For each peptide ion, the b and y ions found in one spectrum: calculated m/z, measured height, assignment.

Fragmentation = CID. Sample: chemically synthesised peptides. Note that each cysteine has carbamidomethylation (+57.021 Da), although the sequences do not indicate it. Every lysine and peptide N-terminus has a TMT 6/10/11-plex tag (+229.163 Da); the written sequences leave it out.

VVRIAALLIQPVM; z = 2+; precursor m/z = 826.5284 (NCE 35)
346.180 110 y3
474.238 30 y4
476.829 30 b7 2+
533.371 120 b8 2+
589.913 180 b9 2+
653.942 999 b10 2+
697.492 10 b4
700.406 20 y6
702.469 120 b11 2+
752.003 509 b12 2+
768.529 40 b5
839.566 30 b6
952.651 110 b7
1065.735 120 b8
1178.819 260 b9
1306.877 460 b10
1323.818 10 y12

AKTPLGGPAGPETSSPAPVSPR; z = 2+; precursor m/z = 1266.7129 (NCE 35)
359.204 10 y3
555.325 110 y5
626.362 20 y6
658.465 400 b2
676.844 10 y14 2+
723.415 160 y7
759.513 400 b3
767.953 10 b12 2+
810.447 90 y8
818.477 20 b13 2+
856.566 20 b4
887.460 20 y19 2+
897.479 100 y9
905.509 30 b15 2+
969.650 270 b5
989.554 50 b17 2+
998.527 340 y10
1026.671 210 b6
1038.080 10 b18 2+
1083.693 260 b7
1087.615 60 b19 2+
1116.613 280 y21 2+
1127.569 20 y11
1131.131 40 b20 2+
1179.657 70 b21 2+
1180.745 90 b8
1224.622 230 y12
1251.782 200 b9
1281.643 240 y13
1308.804 170 b10
1352.680 40 y14
1449.733 250 y15
1506.755 260 y16
1534.899 230 b12
1563.776 430 y17
1635.947 60 b13
1676.860 40 y18
1722.979 80 b14
1773.913 999 y19
1810.011 110 b15
1874.961 220 y20
1907.064 10 b16
1978.101 130 b17

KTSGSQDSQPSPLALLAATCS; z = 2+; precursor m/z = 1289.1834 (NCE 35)
438.165 10 y4
509.202 10 y5
587.428 80 b1
622.286 30 y6
688.476 40 b2
735.371 30 y7
737.899 30 b10 2+
775.508 30 b3
781.415 200 b11 2+
806.408 10 y8
829.941 20 b12 2+
832.529 30 b4
886.483 410 b13 2+
919.561 40 b5
922.002 859 b14 2+
978.544 609 b15 2+
1016.544 60 y10
1035.086 500 b16 2+
1047.620 110 b6
1070.604 569 b17 2+
1106.123 559 b18 2+
1156.647 100 b19 2+
1162.647 809 b7
1200.629 170 y12
1236.662 80 b20 2+
1249.679 140 b8
1377.737 999 b9
1415.720 70 y14
1474.790 30 b10
1561.822 280 b11
1771.959 100 b13
1842.996 110 b14
1956.080 110 b15

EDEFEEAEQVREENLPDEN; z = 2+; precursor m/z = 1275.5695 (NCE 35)
474.183 130 y4
603.282 60 b3
750.351 40 b4
796.375 20 b11 2+
860.897 40 b12 2+
879.393 100 b5
925.418 100 b13 2+
974.432 30 y16 2+
982.440 240 b14 2+
1008.436 140 b6
1038.982 480 b15 2+
1079.473 60 b7
1087.508 30 b16 2+
1096.467 30 y18 2+
1115.496 40 y9
1145.021 999 b17 2+
1208.516 120 b8
1209.543 240 b18 2+
1214.565 20 y10
1336.574 60 b9
1342.623 20 y11
1435.643 80 b10
1471.666 10 y12
1542.703 50 y13
1591.744 20 b11
1671.746 20 y14
1720.786 10 b12
1849.829 30 b13
1947.857 20 y16
1963.872 20 b14

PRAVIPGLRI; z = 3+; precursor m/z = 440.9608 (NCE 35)
242.166 222 b2 2+
277.684 333 b3 2+
327.223 222 b1
384.261 666 y7 2+
458.309 111 y4
460.798 333 b7 2+
517.340 333 b8 2+
555.361 999 y5
653.430 111 b4
766.514 111 b5

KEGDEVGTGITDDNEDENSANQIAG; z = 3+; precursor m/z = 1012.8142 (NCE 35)
444.763 143 b4 2+
558.819 642 b6 2+
587.428 214 b1
637.853 357 b8 2+
666.364 285 b9 2+
722.906 856 b10 2+
773.492 500 b3
774.374 214 y8
830.943 428 b12 2+
888.519 428 b4
903.417 71 y9
945.478 357 b14 2+
1067.513 214 b16 2+
1189.056 357 b18 2+
1232.572 285 b19 2+
1268.090 856 b20 2+
1325.112 214 b21 2+
1389.141 999 b22 2+
1445.683 71 b23 2+
1592.631 143 y15

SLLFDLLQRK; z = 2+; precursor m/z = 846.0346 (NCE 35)
317.202 100 b1
376.276 230 y1
430.286 150 b2
443.805 320 y5 2+
501.319 30 y6 2+
532.377 40 y2
543.370 190 b3
574.853 10 y7 2+
631.395 30 y8 2+
658.400 80 b9 2+
660.435 60 y3
687.937 50 y9 2+
690.439 150 b4
773.519 90 y4
805.466 999 b5
886.604 969 y5
918.550 80 b6
1001.630 140 y6
1031.634 60 b7
1148.699 210 y7
1159.692 60 b8
1261.783 140 y8
1315.794 140 b9
1374.867 50 y9

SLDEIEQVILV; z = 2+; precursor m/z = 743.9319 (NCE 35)
571.381 400 y5
787.440 200 b5
1044.541 400 b7
1143.609 999 b8
1256.694 800 b9

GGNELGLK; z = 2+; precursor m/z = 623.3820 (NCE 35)
287.192 120 b1
330.236 60 y4 2+
344.213 70 b2
376.276 839 y1
394.758 10 y5 2+
451.779 10 y6 2+
458.256 220 b3
480.290 10 y7 2+
489.360 190 y2
546.381 839 y3
587.299 999 b4
659.465 669 y4
700.383 410 b5
757.404 350 b6
788.508 200 y5
870.488 509 b7
902.551 110 y6
959.572 150 y7

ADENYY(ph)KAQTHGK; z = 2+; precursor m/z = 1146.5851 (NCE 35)
376.276 100 y1
416.234 859 b2
433.297 490 y2
545.277 210 b3
570.356 500 y3
614.382 40 y7 2+
659.320 250 b4
671.404 430 y4
711.839 20 b7 2+
735.897 40 y8 2+
799.462 190 y5
817.429 40 y9 2+
822.383 250 b5
861.911 20 b10 2+
870.500 440 y6
874.450 170 y10 2+
930.440 999 b11 2+
938.972 739 y11 2+
958.951 120 b12 2+
996.485 400 y12 2+
1065.413 190 b6
1227.757 220 y7
1422.671 140 b7
1470.787 120 y8
1493.708 190 b8
1621.766 240 b9
1633.850 120 y9
1722.814 50 b10
1747.893 170 y10
1859.873 310 b11
1876.936 200 y11
1916.894 80 b12
1991.963 30 y12

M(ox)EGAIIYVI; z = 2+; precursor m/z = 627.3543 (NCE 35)
231.170 222 y2
394.234 333 y3
507.318 222 y4
563.270 222 b3
747.391 444 b5
748.460 111 y7
860.475 999 b6
1023.538 777 b7

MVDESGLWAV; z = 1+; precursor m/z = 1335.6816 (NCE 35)
460.279 40 b2
575.306 330 b3
704.349 150 b4
791.381 140 b5
848.402 330 b6
961.486 969 b7
1147.566 999 b8
1218.603 989 b9